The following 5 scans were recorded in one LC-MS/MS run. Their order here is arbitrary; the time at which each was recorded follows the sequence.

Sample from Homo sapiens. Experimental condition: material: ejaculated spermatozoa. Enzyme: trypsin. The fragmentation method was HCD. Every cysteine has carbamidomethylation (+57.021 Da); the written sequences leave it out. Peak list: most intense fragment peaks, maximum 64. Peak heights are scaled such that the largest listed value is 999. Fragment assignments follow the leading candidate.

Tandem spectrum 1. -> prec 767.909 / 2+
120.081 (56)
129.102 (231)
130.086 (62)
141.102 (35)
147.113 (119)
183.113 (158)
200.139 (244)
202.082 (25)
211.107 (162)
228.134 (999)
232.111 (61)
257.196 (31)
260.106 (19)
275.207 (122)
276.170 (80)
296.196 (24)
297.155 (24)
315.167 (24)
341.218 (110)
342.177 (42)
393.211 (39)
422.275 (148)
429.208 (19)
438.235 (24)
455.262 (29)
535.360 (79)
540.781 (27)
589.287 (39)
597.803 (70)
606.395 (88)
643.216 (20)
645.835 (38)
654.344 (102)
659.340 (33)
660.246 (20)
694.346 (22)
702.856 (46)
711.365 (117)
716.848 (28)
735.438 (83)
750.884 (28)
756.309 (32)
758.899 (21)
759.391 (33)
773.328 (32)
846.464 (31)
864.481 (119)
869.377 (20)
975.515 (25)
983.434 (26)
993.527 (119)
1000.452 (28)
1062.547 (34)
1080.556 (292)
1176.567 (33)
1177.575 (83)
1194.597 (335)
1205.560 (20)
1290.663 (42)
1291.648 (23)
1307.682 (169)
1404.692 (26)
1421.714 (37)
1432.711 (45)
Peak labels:
* 147.113 = y1+
* 275.207 = y2+
* 422.275 = y3+
* 535.360 = y4+
* 606.395 = y5+
* 735.438 = y6+
* 864.481 = y7+
* 993.527 = y8+
* 1080.556 = y9+
* 540.781 = y9++
* 1194.597 = y10+
* 597.803 = y10++
* 1307.682 = y11+
* 654.344 = y11++
* 1421.714 = y12+
* 711.365 = y12++
* 228.134 = b2+
* 341.218 = b3+
* 455.262 = b4+
* 1000.452 = b9+
* 129.102 = y1-H2O+
* 130.086 = y1-NH3+
* 257.196 = y2-H2O+
* 846.464 = y7-H2O+
* 975.515 = y8-H2O+
* 1062.547 = y9-H2O+
* 1177.575 = y10-NH3+
* 589.287 = y10-NH3++
* 1290.663 = y11-NH3+
* 645.835 = y11-NH3++
* 1404.692 = y12-NH3+
* 702.856 = y12-NH3++
* 211.107 = b2-NH3+
* 438.235 = b4-NH3+
* 983.434 = b9-NH3+
* 200.139 = a2+
* 758.899 = parent-H2O++
* 759.391 = parent-NH3++
* 202.082 = NS internal
* 276.170 = FK internal
* 297.155 = LNS-H2O internal
* 315.167 = LNS internal
* 342.177 = NLN internal
* 429.208 = NLNS internal
* 120.081 = immonium F
Match: INLNSEEEALFKK (confident, 99%)
Retention time: 270.2 min

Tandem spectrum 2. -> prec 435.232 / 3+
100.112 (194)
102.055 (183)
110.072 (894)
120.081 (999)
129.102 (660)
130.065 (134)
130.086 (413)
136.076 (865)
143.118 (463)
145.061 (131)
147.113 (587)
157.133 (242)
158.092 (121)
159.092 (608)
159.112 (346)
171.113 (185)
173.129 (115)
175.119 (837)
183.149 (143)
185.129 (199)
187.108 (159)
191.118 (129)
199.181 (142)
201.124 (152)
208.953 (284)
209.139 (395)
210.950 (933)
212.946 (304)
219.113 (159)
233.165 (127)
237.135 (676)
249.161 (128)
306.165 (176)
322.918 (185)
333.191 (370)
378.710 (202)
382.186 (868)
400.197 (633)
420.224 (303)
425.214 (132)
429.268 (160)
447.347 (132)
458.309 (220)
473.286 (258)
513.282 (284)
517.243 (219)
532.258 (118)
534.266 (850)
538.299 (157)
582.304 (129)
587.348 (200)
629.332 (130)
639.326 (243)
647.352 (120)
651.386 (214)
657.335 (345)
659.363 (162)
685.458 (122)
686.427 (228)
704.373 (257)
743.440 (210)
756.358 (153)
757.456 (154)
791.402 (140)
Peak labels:
* 147.113 = y1+
* 333.191 = y2+
* 420.224 = y3+
* 534.266 = y4+
* 647.352 = y5+
* 704.373 = y6+
* 791.402 = y7+
* 237.135 = b2+
* 400.197 = b3+
* 513.282 = b4+
* 657.335 = b6+
* 129.102 = y1-H2O+
* 130.086 = y1-NH3+
* 517.243 = y4-NH3+
* 382.186 = b3-H2O+
* 582.304 = b5-H2O+
* 639.326 = b6-H2O+
* 209.139 = a2+
* 143.118 = GI-CO internal
* 145.061 = SG internal
* 171.113 = GI internal
* 173.129 = LS-CO internal
* 201.124 = LS internal
* 110.072 = immonium H
* 136.076 = immonium Y
* 159.092 = immonium W
Match: HVYLSGINSWK (confident, 99%)
Retention time: 224.5 min

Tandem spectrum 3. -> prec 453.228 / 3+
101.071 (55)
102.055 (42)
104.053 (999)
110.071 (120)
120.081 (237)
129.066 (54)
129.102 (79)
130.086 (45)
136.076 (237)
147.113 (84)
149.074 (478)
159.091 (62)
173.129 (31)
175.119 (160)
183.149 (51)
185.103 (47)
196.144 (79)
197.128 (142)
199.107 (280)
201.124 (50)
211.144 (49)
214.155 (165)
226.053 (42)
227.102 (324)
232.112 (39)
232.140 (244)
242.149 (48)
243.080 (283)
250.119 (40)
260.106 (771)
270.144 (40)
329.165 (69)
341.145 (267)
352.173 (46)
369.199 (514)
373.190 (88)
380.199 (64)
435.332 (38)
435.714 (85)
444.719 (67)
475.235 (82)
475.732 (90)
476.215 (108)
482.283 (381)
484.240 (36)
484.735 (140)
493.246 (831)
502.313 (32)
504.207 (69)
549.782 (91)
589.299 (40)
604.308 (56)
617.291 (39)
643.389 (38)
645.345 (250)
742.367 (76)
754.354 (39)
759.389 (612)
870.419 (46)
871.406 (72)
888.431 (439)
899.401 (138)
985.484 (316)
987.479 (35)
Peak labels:
* 175.119 = y1+
* 232.140 = y2+
* 369.199 = y3+
* 185.103 = y3++
* 482.283 = y4+
* 645.345 = y5+
* 759.389 = y6+
* 380.199 = y6++
* 888.431 = y7+
* 444.719 = y7++
* 985.484 = y8+
* 493.246 = y8++
* 329.165 = y8+++
* 549.782 = y9++
* 260.106 = b2+
* 373.190 = b3+
* 352.173 = y3-NH3+
* 742.367 = y6-NH3+
* 870.419 = y7-H2O+
* 871.406 = y7-NH3+
* 435.714 = y7-H2O++
* 484.240 = y8-H2O++
* 484.735 = y8-NH3++
* 243.080 = b2-NH3+
* 232.112 = a2+
* 183.149 = LP-CO internal
* 199.107 = PE-CO internal
* 211.144 = LP internal
* 214.155 = QL-CO internal
* 227.102 = PE internal
* 242.149 = QL internal
* 341.145 = PEN internal
* 504.207 = PENY internal
* 617.291 = PENYL internal
* 754.354 = PENYLH internal
* 101.071 = immonium Q
* 102.055 = immonium E
* 104.053 = immonium M
* 110.071 = immonium H
* 136.076 = immonium Y
Match: MQLPENYLHGR (confident, 99%)
Retention time: 210.0 min

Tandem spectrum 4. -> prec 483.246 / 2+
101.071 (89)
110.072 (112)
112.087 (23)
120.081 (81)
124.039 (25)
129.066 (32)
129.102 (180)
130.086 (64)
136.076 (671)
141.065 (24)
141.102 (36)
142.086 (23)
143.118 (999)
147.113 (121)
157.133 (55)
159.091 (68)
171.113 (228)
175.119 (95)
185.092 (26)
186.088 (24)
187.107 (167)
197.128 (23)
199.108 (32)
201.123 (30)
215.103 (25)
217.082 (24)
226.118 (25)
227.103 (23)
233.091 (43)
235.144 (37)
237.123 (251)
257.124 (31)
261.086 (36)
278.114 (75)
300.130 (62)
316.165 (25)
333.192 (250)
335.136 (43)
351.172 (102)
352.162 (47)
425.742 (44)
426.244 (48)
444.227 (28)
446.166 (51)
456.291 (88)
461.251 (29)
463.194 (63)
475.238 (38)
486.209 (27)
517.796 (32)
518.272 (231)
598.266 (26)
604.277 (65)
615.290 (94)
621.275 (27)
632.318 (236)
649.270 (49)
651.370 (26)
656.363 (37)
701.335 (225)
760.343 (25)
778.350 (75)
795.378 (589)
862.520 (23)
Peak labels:
* 147.113 = y1+
* 333.192 = y2+
* 461.251 = y3+
* 518.272 = y4+
* 632.318 = y5+
* 795.378 = y6+
* 171.113 = b2+
* 129.102 = y1-H2O+
* 130.086 = y1-NH3+
* 444.227 = y3-NH3+
* 778.350 = y6-NH3+
* 316.165 = b3-H2O+
* 615.290 = b6-H2O+
* 143.118 = a2+
* 186.088 = GQ internal
* 278.114 = YN internal
* 300.130 = NGQ internal
* 335.136 = YNG internal
* 463.194 = YNGQ internal
* 486.209 = NGQW internal
* 101.071 = immonium Q
* 136.076 = immonium Y
* 159.091 = immonium W
Match: AVYNGQWK (confident, 99%)
Retention time: 132.4 min

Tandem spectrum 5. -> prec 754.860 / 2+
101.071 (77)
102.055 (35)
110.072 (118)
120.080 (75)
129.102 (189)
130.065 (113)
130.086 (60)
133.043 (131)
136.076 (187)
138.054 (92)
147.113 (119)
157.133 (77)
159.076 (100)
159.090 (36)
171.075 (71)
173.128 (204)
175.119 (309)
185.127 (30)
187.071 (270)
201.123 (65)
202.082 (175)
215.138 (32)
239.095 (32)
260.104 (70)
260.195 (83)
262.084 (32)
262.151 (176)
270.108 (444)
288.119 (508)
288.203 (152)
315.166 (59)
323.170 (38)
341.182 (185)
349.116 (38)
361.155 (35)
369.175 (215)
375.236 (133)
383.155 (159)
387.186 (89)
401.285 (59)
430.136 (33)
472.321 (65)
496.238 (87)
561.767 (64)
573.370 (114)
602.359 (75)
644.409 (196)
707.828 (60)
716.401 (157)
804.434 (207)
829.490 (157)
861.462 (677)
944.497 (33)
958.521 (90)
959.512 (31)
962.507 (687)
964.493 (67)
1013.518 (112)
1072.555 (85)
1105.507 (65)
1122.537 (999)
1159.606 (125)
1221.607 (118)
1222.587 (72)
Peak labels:
* 175.119 = y1+
* 288.203 = y2+
* 401.285 = y3+
* 472.321 = y4+
* 573.370 = y5+
* 644.409 = y6+
* 804.434 = y7+
* 861.462 = y8+
* 962.507 = y9+
* 1122.537 = y10+
* 561.767 = y10++
* 1221.607 = y11+
* 187.071 = b2+
* 288.119 = b3+
* 387.186 = b4+
* 944.497 = y9-H2O+
* 1105.507 = y10-NH3+
* 270.108 = b3-H2O+
* 369.175 = b4-H2O+
* 159.076 = a2+
* 157.133 = AI-CO internal
* 173.128 = TV-CO internal
* 185.127 = AI internal
* 201.123 = TV internal
* 260.104 = VC internal
* 262.084 = CT internal
* 361.155 = TVC internal
* 102.055 = immonium E
* 133.043 = immonium C(cam)
Match: GETVCTGCATAILR (confident, 99%)
Retention time: 212.1 min